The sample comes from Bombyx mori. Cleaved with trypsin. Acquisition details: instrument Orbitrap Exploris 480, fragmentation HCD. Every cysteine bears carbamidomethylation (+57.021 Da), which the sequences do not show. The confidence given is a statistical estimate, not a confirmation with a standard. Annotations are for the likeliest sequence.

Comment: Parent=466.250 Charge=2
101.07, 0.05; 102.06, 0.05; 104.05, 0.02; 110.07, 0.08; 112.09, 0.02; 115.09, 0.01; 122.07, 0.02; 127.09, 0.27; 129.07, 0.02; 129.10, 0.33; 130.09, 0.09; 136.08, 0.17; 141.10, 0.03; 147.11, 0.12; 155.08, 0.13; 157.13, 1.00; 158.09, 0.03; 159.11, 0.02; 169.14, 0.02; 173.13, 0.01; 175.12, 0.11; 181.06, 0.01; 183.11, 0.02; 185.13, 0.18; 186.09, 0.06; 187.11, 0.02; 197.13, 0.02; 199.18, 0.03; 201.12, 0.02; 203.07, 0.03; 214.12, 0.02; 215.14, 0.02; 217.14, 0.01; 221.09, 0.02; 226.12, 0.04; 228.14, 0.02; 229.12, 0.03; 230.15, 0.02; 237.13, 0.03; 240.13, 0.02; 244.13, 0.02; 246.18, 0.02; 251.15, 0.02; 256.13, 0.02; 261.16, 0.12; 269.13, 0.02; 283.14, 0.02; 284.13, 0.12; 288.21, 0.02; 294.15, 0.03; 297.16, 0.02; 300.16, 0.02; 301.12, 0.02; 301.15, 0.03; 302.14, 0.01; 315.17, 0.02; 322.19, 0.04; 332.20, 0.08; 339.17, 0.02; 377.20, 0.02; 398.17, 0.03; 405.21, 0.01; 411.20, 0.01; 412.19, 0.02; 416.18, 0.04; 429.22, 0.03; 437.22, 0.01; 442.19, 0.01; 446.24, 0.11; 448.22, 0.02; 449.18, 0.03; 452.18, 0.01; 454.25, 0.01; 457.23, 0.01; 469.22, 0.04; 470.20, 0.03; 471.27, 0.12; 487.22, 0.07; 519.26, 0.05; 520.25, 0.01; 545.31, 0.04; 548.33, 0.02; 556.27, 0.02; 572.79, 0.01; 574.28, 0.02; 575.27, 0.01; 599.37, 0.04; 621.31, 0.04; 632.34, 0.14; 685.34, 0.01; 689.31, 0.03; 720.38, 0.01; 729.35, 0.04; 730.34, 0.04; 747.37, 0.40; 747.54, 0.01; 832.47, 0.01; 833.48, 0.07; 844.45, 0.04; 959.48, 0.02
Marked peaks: 129.10 -> y1-H2O, 130.09 -> y1-NH3, 147.11 -> y1, 157.13 -> a2, 158.09 -> internal NA-CO, 159.11 -> internal SV-CO, 185.13 -> b2, 186.09 -> internal NA, 187.11 -> internal SV, 201.12 -> internal ID-CO, 203.07 -> internal DS, 214.12 -> internal VN, 229.12 -> internal ID, 244.13 -> y2-NH3, 261.16 -> y2, 283.14 -> internal SVN-H2O, 284.13 -> internal DSV-H2O, 300.16 -> b3, 301.15 -> internal SVN, 302.14 -> internal DSV, 315.17 -> y3-NH3, 332.20 -> y3, 416.18 -> internal DSVN, 429.22 -> y4-NH3, 446.24 -> y4, 545.31 -> y5, 632.34 -> y6, 729.35 -> y7-H2O, 730.34 -> y7-NH3, 747.37 -> y7
Candidate peptides:
- AIDSVNANK, probability 0.99
Elemental formula: C38H66N12O15
Explained intensity: 58%
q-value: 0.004
Probable co-eluting peptide: GPPGQDNMKPAQR (3+), giving 155.08 -> b2, 175.12 -> y1, 437.22 -> b5, 471.27 -> y4, 599.37 -> y5, 844.45 -> y7, 959.48 -> y8